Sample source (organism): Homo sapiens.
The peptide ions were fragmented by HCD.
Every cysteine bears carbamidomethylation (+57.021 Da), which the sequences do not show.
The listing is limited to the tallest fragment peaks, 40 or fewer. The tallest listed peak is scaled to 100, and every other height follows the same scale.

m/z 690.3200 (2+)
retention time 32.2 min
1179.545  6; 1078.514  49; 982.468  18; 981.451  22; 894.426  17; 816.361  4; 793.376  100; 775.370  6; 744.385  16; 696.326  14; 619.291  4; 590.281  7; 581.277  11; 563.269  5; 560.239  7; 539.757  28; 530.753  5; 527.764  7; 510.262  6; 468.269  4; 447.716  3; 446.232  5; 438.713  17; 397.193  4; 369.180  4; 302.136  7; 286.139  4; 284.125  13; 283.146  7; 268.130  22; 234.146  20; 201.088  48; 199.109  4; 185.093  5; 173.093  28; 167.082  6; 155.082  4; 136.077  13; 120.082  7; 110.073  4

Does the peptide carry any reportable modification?
No, none.

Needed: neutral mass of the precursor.
From (m/z − 1.00728) × 2 we get 1378.625 Da.

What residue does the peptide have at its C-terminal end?
K (lysine).

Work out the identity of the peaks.
| m/z | ion |
|---|---|
| 234.146 | y2 |
| 510.262 | y4 |
| 696.326 | y6 |
| 793.376 | y7 |
| 397.193 | y7++ |
| 894.426 | y8 |
| 447.716 | y8++ |
| 981.451 | y9 |
| 1078.514 | y10 |
| 539.757 | y10++ |
| 1179.545 | y11 |
| 590.281 | y11++ |
| 201.088 | b2 |
| 302.136 | b3 |
| 775.370 | y7-H2O |
| 438.713 | y8-H2O++ |
| 530.753 | y10-H2O++ |
| 581.277 | y11-H2O++ |
| 284.125 | b3-H2O |
| 173.093 | a2 |
| 155.082 | int. PG |
| 167.082 | int. PS-H2O |
| 185.093 | int. PS |
| 199.109 | int. TP |
| 268.130 | int. TPS-H2O |
| 286.139 | int. TPS |
| 560.239 | int. PGEFE |
| 120.082 | F immonium |

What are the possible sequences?
#1 AETPSTPGEFESK (fairly confident, 90%)

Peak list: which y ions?
y2, y4, y6, y7, y8, y9, y10 and y11.